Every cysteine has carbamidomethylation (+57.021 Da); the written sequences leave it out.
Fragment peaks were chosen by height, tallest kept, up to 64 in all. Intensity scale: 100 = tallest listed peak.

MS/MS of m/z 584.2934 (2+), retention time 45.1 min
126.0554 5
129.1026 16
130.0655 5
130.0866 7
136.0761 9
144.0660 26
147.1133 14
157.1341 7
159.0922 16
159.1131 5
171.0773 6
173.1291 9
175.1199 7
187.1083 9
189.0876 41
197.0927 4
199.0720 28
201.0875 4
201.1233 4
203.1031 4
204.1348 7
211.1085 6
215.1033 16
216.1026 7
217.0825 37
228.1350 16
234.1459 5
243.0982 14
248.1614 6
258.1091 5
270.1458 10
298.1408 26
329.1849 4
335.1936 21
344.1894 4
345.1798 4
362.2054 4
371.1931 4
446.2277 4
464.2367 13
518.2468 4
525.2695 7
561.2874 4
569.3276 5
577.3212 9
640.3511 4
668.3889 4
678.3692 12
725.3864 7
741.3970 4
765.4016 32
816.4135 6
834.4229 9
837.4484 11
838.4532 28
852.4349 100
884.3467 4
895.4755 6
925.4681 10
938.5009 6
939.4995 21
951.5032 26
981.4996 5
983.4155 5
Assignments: y1+ +K 147.1133; y2+ +T 248.1614; y3+ +S 335.1936; y4+ +E 464.2367; y5+ +L 577.3212; y6+ +T 678.3692; y7+ +S 765.4016; y8+ +S 852.4349; y9+ +V 951.5032; b2+ +DT 217.0825; y1-H2O+ 129.1026; y1-NH3+ 130.0866; y4-H2O+ 446.2277; y8-H2O+ 834.4229; b2-H2O+ 199.0720; b3-H2O+ 298.1408; a2+ 189.0876; VS-CO internal 159.1131; TV-CO internal 173.1291; VS internal 187.1083; TV internal 201.1233
Rank 1: DTVSSTLESTK
Confidence in the match: secure, 99%
Theoretical neutral mass: 1166.5667 Da; Precursor error: +4.8 ppm; Intensity explained: 56%; Observed mass: 1166.572 Da; Residues whose order the peaks leave open: D1-T2

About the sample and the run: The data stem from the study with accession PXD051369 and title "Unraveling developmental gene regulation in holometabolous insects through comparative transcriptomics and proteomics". The sample under study is from Bombyx mori. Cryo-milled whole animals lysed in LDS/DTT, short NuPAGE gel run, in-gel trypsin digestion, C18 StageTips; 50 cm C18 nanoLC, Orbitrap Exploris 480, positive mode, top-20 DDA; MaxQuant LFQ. Recorded for this sample: material: whole animal; time: pupa, day 3 post-pupation; stage: pupa. The peptides result from digestion with trypsin. Instrument: Orbitrap Exploris 480; fragmentation: HCD.